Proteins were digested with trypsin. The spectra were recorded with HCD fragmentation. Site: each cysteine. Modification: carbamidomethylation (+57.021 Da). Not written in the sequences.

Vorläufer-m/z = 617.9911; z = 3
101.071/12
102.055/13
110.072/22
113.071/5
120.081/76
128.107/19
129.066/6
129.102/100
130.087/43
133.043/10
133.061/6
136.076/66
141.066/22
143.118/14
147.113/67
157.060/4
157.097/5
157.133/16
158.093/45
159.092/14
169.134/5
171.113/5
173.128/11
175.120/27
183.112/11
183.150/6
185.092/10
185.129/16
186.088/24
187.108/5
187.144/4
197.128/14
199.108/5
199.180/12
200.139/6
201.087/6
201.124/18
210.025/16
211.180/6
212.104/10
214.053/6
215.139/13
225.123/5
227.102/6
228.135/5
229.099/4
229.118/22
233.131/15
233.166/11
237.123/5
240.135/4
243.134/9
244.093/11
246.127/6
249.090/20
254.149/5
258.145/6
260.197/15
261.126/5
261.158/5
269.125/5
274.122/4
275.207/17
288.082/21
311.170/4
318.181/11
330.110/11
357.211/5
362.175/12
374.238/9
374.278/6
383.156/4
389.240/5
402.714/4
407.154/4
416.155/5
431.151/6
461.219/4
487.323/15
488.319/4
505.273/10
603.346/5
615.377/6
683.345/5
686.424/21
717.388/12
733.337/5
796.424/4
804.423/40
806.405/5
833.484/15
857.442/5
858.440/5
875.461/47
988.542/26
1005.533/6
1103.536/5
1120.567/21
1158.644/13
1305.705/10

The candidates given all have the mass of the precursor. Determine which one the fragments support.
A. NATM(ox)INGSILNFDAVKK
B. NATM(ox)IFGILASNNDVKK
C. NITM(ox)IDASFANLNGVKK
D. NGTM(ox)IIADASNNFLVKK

Option B. Looking at matched b and y ions, we get 5 for A, 12 for B, 4 for C and 3 for D.

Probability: 99%
Marked peaks:
* 120.08 = imm(F)
* 129.10 = y1-H2O
* 130.09 = y1-NH3
* 147.11 = y1
* 158.09 = a2
* 186.09 = b2
* 269.13 = b3-H2O
* 275.21 = y2
* 318.18 = IFG internal
* 362.18 = TM(ox)I internal
* 374.28 = y3
* 402.71 = y7 2+
* 416.16 = b4-H2O
* 431.15 = SNND internal
* 603.35 = y5
* 717.39 = y6
* 733.34 = b7-H2O
* 804.42 = y7
* 857.44 = y8-H2O
* 858.44 = y8-NH3
* 875.46 = y8
* 988.54 = y9
* 1158.64 = y11
* 1305.71 = y12